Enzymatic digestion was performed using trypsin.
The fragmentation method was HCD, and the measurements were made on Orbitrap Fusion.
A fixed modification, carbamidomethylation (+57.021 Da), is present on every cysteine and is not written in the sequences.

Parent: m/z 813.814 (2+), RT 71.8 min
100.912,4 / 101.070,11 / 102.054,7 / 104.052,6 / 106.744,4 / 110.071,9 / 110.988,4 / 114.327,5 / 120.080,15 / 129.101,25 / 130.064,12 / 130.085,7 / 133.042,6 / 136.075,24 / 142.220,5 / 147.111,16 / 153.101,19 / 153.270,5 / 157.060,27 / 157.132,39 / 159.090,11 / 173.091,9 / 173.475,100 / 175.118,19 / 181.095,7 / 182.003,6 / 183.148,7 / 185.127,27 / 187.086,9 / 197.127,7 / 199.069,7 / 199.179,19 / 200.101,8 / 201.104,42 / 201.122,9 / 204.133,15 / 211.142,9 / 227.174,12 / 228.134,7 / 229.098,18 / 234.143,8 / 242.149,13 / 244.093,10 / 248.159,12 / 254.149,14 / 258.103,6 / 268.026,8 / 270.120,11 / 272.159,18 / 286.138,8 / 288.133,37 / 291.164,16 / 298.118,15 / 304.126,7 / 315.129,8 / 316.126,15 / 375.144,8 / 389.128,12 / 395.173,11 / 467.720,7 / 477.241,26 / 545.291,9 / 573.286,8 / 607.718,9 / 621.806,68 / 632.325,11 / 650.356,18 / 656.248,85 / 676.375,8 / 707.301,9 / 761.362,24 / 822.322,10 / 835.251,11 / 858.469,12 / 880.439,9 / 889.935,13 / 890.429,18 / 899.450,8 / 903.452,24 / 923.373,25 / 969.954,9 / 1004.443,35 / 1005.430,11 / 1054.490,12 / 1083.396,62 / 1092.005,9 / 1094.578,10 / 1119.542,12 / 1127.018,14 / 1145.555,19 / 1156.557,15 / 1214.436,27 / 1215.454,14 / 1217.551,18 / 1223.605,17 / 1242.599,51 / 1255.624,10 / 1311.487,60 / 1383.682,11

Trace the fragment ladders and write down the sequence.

The precursor has m/z 813.814 and charge 2+, which gives a neutral mass of 1625.613 Da.

Beginning at water plus a proton (19.018), read the y ions from the C-terminus:
y1 147.111: +128.093 = K
y2 234.143: +87.032 = S
y3 291.164: +57.021 = G
y4 477.241: +186.077 = W
y6 707.301: +230.060 = tentatively D + D
y7 822.322: +115.021 = D
y8 923.373: +101.051 = T
y9 1083.396: +160.023 = C(+57.02)
y10 1214.436: +131.040 = M
y11 1311.487: +97.051 = P
Taking the last y ion from MH+ leaves 315.13 = possibly E + W

The steps fix [gap 315.13]PMCTD[gap 230.060]WGSK, where a mass stands for residues that they leave open.

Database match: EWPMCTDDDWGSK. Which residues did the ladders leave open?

EW accounts for the 315.13 gap (calc. 315.122).
DD accounts for the 230.060 gap (calc. 230.054).
Total: 1625.613 Da calculated, 1625.613 Da from the precursor.

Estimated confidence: near certain, 99%
Annotation: y1 = 147.111 | y2 = 234.143 | y3 = 291.164 | y4 = 477.241 | y6 = 707.301 | y7 = 822.322 | y8 = 923.373 | y9 = 1083.396 | y10 = 1214.436 | y10^2 = 607.718 | y11 = 1311.487 | y11^2 = 656.248 | b2 = 316.126 | y1-H2O = 129.101 | y1-NH3 = 130.085 | b2-H2O = 298.118 | b3-H2O = 395.173 | a1 = 102.054 | a2 = 288.133 | int(PMC) = 389.128 | immonium M = 104.052 | immonium C(cam) = 133.042 | immonium W = 159.090